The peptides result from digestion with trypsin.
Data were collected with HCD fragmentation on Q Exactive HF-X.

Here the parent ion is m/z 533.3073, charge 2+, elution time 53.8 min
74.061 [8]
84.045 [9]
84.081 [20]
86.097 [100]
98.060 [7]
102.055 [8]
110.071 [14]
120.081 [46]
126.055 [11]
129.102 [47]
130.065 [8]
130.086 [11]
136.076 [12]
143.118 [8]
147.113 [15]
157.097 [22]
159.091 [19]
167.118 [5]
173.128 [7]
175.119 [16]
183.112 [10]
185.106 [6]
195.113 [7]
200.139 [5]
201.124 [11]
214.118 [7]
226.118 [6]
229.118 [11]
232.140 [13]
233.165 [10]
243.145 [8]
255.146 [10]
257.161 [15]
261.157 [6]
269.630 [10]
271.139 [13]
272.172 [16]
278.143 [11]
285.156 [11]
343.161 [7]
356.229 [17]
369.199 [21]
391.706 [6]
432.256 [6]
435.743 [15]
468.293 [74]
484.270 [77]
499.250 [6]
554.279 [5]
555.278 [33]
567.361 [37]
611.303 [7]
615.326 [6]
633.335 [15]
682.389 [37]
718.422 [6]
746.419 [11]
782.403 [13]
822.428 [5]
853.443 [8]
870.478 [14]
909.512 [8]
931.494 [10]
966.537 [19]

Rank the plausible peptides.
VGGGIDVPVPR 0.99

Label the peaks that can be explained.
y1 175.119, y2 272.172, y4 468.293, y5 567.361, y6 682.389, y9 909.512, y10 966.537, b2 157.097, b3 214.118, b4 271.139, b6 499.250, y2-NH3 255.146, a2 129.102, a4 243.145, int GGGI 285.156, int GGID 343.161, imm(L/I) 86.097